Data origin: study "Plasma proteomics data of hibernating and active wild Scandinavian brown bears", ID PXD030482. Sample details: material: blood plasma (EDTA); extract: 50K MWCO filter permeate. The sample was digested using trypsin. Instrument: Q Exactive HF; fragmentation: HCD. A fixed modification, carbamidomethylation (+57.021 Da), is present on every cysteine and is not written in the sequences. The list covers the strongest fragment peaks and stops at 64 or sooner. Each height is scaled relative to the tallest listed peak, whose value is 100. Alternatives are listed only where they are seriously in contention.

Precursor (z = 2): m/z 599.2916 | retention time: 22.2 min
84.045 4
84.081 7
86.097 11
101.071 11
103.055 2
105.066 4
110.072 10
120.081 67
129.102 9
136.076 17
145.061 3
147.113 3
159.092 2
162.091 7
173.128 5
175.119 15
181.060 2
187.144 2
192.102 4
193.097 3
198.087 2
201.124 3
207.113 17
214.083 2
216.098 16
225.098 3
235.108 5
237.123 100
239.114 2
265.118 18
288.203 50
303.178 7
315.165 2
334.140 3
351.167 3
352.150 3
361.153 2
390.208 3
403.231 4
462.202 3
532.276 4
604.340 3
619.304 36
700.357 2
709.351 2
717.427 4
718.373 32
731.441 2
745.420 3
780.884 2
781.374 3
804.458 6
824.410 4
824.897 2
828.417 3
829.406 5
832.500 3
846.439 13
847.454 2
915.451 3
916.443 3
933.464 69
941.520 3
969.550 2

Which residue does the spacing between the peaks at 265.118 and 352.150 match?
The residue mass of serine (S) is 87.032, which matches the gap of 87.032.

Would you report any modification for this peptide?
No modifications to list.

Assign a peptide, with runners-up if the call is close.
TYSQVSEDLR (high)

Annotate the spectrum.
84.045 is imm. E-18 | 86.097 is imm. L/I | 101.071 is imm. Q | 136.076 is imm. Y | 175.119 is y1 | 198.087 is int SQ-18 | 216.098 is int SQ | 237.123 is a2 | 265.118 is b2 | 288.203 is y2 | 315.165 is int SQV | 334.140 is b3-18 | 352.150 is b3 | 403.231 is y3 | 462.202 is b4-18 | 532.276 is y4 | 619.304 is y5 | 700.357 is y6-18 | 718.373 is y6 | 828.417 is y7-18 | 829.406 is y7-17 | 846.439 is y7 | 915.451 is y8-18 | 916.443 is y8-17 | 933.464 is y8

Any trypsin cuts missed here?
No, none.